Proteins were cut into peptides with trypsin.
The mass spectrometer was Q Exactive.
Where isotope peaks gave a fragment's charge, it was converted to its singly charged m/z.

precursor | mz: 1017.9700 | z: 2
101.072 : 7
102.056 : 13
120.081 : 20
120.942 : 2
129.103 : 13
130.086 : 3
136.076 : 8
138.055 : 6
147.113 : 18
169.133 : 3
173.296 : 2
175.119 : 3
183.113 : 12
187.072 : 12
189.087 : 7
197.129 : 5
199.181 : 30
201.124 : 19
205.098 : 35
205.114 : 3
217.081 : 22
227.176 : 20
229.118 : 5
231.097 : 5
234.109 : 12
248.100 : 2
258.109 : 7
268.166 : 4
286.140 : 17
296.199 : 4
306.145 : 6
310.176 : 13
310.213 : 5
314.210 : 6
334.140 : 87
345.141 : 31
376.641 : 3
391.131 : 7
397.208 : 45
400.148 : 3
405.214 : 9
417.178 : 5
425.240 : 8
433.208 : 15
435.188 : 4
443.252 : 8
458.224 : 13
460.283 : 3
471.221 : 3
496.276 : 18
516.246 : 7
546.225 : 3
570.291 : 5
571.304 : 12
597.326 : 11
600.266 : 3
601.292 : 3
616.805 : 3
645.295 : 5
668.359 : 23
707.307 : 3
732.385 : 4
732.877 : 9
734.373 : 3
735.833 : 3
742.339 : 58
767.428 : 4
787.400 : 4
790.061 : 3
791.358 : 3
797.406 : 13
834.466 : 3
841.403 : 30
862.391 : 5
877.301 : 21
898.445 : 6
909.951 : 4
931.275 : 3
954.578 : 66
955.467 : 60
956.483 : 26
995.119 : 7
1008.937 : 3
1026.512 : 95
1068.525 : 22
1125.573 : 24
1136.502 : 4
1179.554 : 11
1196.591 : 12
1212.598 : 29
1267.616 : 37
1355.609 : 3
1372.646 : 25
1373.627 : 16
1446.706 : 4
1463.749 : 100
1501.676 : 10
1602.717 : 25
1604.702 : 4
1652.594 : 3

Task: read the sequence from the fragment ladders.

A precursor at m/z 1017.9700 with charge 2+ means a neutral mass of 2033.925 Da.

Stepping through the y ions from the C-terminus, beginning from water plus a proton (19.018):
y1 147.113: +128.095 = K
y2 310.176: +163.063 = Y
y3 397.208: +87.032 = S
y4 496.276: +99.068 = V
y5 597.326: +101.050 = T
y6 668.359: +71.033 = A
y7 797.406: +129.047 = E
y8 898.445: +101.039 = T
y9 955.467: +57.022 = G
y10 1026.512: +71.045 = A
y11 1125.573: +99.061 = V
y12 1212.598: +87.025 = S
y13 1372.646: +160.048 = C(+57.02)
y14 1501.676: +129.030 = E
y15 1602.717: +101.041 = T
From the final y ion to the full peptide (MH+): 432.22 = a stretch of undetermined residues

b ladder, read from the N-terminal end, beginning with a proton (1.007):
b2 205.098: +204.091 = perhaps F + G (order unknown)
b3 334.140: +129.042 = E
b4 433.208: +99.068 = V

From these steps alone: [204.091 Da]EVTEC(cam)SVAGTEATVSYK.

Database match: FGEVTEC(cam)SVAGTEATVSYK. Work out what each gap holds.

FG weighs 204.090, for the gap of 204.091.
Its calculated mass is 2033.925 Da, and the precursor gives 2033.925.

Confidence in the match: 0.99
Peak assignments: imm. E (102.06), imm. F (120.08), y1-H2O (129.10), y1-NH3 (130.09), imm. Y (136.08), y1 (147.11), internal VT-H2O (183.11), internal GE (187.07), internal VT (201.12), b2 (205.10), internal EV (229.12), internal TE (231.10), internal GEV (286.14), a3 (306.15), y2 (310.18), b3 (334.14), internal TEC(cam) (391.13), y3 (397.21), a4 (405.21), b4 (433.21), y4 (496.28), b5-H2O (516.25), y5 (597.33), b6-H2O (645.30), y6 (668.36), y14-H2O²⁺ (742.34), y7 (797.41), y8 (898.45), y9 (955.47), y10 (1026.51), y11 (1125.57), y12 (1212.60), y13-NH3 (1355.61), y13 (1372.65), y14 (1501.68), y15 (1602.72)